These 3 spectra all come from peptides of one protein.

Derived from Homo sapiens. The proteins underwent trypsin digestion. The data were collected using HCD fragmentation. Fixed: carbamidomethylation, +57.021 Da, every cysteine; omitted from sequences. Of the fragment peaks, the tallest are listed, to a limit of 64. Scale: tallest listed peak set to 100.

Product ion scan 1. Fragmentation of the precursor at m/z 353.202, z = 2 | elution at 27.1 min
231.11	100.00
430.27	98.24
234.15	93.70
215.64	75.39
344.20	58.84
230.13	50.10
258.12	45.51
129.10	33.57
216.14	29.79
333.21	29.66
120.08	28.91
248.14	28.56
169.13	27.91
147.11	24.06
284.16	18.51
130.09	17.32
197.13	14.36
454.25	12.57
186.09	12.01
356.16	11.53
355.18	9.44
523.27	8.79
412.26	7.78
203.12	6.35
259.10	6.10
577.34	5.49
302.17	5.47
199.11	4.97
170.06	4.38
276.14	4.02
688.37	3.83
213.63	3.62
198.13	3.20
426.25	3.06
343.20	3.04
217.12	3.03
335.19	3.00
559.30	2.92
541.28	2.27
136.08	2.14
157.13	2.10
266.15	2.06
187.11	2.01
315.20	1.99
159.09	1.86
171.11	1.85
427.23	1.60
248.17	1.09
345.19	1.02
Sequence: QFPVSK
ID confidence: very high, 99%
Peak assignments:
120.08: immonium F
129.10: y1-18
130.09: y1-17
147.11: y1
169.13: int(PV-28)
187.11: int(VS)
197.13: int(PV)
215.64: y4^2
216.14: y2-18
217.12: y2-17
234.15: y2
248.14: a2
258.12: b2-18
266.15: int(PVS-18)
276.14: b2
284.16: int(PVS)
315.20: y3-18
333.21: y3
344.20: precursor-18^2
345.19: a3
355.18: b3-18
356.16: b3-17
412.26: y4-18
430.27: y4
454.25: b4-18
541.28: b5-18
577.34: y5

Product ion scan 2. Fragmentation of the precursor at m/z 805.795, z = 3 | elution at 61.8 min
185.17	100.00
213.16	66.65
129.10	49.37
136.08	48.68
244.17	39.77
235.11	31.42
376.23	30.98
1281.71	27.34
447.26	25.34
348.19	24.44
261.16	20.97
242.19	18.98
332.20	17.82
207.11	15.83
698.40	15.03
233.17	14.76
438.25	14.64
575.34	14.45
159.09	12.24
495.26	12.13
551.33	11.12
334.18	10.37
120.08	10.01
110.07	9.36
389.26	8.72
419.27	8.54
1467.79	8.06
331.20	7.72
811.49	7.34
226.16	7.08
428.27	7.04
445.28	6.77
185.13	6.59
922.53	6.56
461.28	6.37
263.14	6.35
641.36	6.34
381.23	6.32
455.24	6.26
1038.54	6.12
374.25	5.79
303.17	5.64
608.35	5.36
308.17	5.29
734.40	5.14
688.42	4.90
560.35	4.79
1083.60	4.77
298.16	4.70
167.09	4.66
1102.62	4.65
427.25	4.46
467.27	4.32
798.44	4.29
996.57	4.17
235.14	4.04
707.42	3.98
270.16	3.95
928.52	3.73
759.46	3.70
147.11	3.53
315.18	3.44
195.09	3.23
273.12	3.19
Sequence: LVYAIFLKWPTSGQLFLGHPK
ID confidence: very high, 99%
Peak assignments:
110.07: immonium H
120.08: immonium F
129.10: y1-18
136.08: immonium Y
147.11: y1
159.09: immonium W
167.09: int(GH-28)
185.17: a2
195.09: int(GH)
207.11: int(YA-28)
213.16: b2
226.16: y2-18
233.17: int(IF-28)
235.11: int(YA)
242.19: int(LK)
244.17: y2
261.16: int(IF)
263.14: int(VY)
273.12: int(SGQ)
308.17: int(LGH)
315.18: int(KW)
332.20: int(AIF)
334.18: int(VYA)
348.19: int(YAI)
374.25: int(IFL)
376.23: b3
381.23: y3
389.26: int(FLK)
419.27: a4
428.27: int(LKW)
438.25: y4
445.28: int(AIFL)
447.26: b4
455.24: int(FLGH)
495.26: int(YAIF)
551.33: y5
560.35: b5
575.34: int(FLKW)
641.36: y12^2
698.40: y6
707.42: b6
734.40: y13^2
798.44: y14^2
811.49: y7
922.53: y8-17
928.52: y16^2
996.57: y9
1083.60: y10
1281.71: y12
1467.79: y13

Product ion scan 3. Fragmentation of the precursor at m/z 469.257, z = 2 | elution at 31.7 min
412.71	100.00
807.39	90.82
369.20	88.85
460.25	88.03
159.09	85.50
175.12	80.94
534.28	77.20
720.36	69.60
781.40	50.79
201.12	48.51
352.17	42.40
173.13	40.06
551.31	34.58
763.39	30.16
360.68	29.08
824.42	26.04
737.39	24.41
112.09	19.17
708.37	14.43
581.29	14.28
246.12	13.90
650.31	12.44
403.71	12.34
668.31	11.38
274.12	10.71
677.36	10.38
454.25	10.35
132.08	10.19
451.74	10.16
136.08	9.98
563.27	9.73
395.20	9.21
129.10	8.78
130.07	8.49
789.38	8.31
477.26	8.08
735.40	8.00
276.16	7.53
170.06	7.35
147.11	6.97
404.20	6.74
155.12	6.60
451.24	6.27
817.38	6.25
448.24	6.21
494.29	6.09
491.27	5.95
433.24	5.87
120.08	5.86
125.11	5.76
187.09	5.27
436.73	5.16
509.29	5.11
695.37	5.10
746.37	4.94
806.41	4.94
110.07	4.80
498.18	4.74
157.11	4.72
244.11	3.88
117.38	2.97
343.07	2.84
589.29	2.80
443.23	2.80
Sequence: LSWGYRR
ID confidence: very high, 98%
Peak assignments:
112.09: immonium R-17
136.08: immonium Y
157.11: y1-18
159.09: immonium W
173.13: a2
175.12: y1
201.12: b2
244.11: int(WG)
246.12: int(SW-28)
274.12: int(SW)
276.16: y4^2
360.68: y5-17^2
369.20: y5^2
403.71: y6-18^2
404.20: y6-17^2
412.71: y6^2
460.25: precursor-18^2
477.26: y3-17
494.29: y3
534.28: y4-17
551.31: y4
563.27: int(WGYR)
720.36: y5-17
735.40: a6
737.39: y5
763.39: b6
806.41: y6-18
807.39: y6-17
824.42: y6

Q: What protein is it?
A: Plasma alpha-L-fucosidase (FUCA2, Q9BTY2).

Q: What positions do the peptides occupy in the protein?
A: QFPVSK (203-208), LSWGYRR (300-306), LVYAIFLKWPTSGQLFLGHPK (394-414).

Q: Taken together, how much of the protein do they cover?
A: Coverage 7% (34/467 residues).